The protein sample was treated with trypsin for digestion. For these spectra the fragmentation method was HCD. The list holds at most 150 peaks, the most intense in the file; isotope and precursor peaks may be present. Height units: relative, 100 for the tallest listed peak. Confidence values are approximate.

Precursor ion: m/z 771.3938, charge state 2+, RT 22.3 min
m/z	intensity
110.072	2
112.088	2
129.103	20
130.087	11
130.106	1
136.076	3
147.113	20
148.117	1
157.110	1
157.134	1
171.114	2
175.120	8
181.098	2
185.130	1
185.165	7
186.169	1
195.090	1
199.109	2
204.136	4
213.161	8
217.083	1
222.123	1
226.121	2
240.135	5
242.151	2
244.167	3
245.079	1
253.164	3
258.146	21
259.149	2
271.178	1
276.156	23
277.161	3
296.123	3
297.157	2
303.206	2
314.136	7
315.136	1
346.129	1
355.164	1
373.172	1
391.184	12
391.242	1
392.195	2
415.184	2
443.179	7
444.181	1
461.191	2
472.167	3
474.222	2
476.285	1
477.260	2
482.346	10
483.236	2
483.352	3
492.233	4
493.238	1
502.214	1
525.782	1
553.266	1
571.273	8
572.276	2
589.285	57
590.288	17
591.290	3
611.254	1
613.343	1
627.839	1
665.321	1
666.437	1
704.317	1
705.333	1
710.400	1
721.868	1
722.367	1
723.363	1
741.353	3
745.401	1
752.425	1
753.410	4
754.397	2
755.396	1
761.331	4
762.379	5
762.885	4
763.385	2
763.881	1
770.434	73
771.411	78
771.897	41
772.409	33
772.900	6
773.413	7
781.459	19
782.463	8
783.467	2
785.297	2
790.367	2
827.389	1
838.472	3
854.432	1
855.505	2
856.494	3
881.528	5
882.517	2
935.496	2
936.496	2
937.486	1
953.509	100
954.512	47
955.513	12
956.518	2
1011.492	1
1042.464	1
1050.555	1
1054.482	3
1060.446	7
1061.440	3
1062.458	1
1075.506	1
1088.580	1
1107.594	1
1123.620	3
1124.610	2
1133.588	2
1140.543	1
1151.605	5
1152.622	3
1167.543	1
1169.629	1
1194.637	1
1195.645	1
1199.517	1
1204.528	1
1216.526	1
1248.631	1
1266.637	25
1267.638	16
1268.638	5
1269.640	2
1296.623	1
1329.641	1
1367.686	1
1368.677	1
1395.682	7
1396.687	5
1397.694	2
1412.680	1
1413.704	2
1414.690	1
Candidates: {"VLLRPSDGDPTDEK": "99%"}
Mods: none
Chemical formula: C65H108N18O25
Calculated mass: 1540.7733 Da
Precursor mass error: -0.2 ppm
Intensity explained: 60%
Bonds covered: 11 of 13
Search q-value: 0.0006
Measured neutral mass: 1540.773 Da
Termini: one end was not made by the enzyme
Order not shown by the fragments: L3-R4, P5-S6
Annotation:
953.509: b9
589.285: y5
954.512: b9+i
1266.637: b12
276.156: y2
258.146: y2-H2O
147.113: y1
129.103: y1-H2O
781.459: b7
590.288: y5+i
1267.638: b12+i
391.184: y3
955.513: b9+2i
130.087: y1-NH3
482.346: b4
782.463: b7+i
571.273: y5-H2O
213.161: b2
185.165: a2
1395.682: b13
1060.446: y10
314.136: internal-DPT
443.179: internal-PTDE
1396.687: b13+i
1268.638: b12+2i
1151.605: b11
761.331: y7
492.233: y4
296.123: internal-DPT-H2O
1061.440: y10+i
483.352: b4+i
277.161: y2+i
472.167: internal-PSDGD
591.290: y5+2i
1123.620: a11
935.496: b9-H2O
171.114: internal-PT-CO
199.109: internal-PT
259.149: y2-H2O+i
572.276: y5-H2O+i
783.467: b7+2i
1397.694: b13+2i
181.098: internal-PT-H2O
112.088: imm(R-NH3)
936.496: b9-H2O+i
1269.640: b12+3i
474.222: y4-H2O
956.518: b9+3i
477.260: b9²⁺
217.083: internal-TD
245.079: internal-DE
1367.686: a13
721.868: y13²⁺
1329.641: y12
373.172: y3-H2O
186.169: a2+i
315.136: internal-DPT+i
1248.631: b12-H2O
444.181: internal-PTDE+i
722.367: y13²⁺+i
1050.555: b10
665.321: y12²⁺
704.317: y6
148.117: y1+i
666.437: b6
493.238: y4+i
130.106: y1-H2O+i
1199.517: y11-NH3
525.782: b10²⁺